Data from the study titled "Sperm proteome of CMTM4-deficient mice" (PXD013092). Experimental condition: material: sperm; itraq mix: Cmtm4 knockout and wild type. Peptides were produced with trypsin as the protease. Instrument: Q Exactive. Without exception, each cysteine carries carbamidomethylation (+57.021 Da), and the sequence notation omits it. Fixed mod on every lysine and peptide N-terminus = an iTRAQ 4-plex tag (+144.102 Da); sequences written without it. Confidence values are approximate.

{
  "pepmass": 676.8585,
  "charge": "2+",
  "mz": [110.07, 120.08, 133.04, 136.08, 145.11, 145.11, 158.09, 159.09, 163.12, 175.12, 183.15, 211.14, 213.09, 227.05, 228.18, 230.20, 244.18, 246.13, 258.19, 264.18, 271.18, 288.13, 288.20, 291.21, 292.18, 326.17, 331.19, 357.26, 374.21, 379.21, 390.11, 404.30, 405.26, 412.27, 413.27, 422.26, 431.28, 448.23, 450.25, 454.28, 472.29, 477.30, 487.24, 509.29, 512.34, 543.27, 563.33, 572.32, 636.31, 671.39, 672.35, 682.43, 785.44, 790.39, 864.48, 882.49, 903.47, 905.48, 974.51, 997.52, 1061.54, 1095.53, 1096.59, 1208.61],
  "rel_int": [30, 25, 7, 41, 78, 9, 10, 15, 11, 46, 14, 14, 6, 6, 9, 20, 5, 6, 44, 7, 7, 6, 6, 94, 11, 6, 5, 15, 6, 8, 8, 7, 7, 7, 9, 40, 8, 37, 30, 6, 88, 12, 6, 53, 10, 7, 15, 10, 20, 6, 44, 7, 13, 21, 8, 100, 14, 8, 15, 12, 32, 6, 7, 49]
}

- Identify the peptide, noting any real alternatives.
  - FSALLNDCIR (99%)

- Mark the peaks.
  120.08 immonium F, 133.04 immonium C(cam), 145.11 intact tag, 158.09 y1-NH3, 175.12 y1, 264.18 a1, 271.18 y2-NH3, 288.20 y2, 292.18 b1, 379.21 b2, 390.11 int. NDC, 422.26 a3, 448.23 y3, 450.25 b3, 563.33 b4, 790.39 y6, 903.47 y7, 905.48 b7, 974.51 y8, 1061.54 y9

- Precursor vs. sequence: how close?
  That is an error of -1.2 ppm, since the calculated m/z is 676.8593.

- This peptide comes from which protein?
  Protein Niban 1 (Niban1, Q3UW53), residues 186 to 195.

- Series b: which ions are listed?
  b1, b2, b3, b4 and b7.

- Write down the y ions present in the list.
  y1, y2, y3, y6, y7, y8 and y9.